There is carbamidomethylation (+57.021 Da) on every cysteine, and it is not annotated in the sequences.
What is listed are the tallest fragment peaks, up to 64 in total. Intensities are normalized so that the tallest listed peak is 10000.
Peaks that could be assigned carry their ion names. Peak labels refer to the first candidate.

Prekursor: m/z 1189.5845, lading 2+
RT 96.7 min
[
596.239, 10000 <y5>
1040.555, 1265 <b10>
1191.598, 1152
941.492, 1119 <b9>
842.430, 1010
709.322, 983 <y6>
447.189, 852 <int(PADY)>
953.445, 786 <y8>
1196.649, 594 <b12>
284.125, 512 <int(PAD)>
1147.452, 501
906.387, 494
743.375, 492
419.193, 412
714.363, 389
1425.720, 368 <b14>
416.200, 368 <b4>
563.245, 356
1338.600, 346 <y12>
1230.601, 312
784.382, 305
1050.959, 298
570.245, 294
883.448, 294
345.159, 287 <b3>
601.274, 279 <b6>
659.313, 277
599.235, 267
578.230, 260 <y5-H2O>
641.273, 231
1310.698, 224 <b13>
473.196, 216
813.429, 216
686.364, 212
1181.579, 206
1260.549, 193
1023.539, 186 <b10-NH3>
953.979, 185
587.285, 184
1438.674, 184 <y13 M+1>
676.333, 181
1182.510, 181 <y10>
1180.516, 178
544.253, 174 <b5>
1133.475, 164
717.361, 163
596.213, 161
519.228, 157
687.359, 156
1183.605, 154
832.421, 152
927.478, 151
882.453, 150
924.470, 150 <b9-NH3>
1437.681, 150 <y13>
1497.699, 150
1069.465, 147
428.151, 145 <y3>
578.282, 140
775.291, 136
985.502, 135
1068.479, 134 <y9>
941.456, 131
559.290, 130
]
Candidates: {"CALAQGVQIVGVNDPFIPADYM": "very high"}
Mods: only the fixed ones | Elemental formula: C106H164N26O32S2 | Backbone bonds with an ion: 12 of 21 | Source protein: Glyceraldehyde-3-phosphate dehydrogenase (EDS130_LOCUS20354, A0A814G483) | Precursor neutral mass: 2377.154 Da

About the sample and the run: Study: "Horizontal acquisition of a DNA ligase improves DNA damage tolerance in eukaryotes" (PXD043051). Organism of origin: Adineta vaga. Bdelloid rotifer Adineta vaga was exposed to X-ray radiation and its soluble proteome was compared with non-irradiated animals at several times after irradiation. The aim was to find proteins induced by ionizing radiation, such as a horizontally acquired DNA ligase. Conditions of this sample: material: whole animal soluble protein extract. The proteins were cleaved with trypsin. Measurements were performed with timsTOF Pro as the instrument.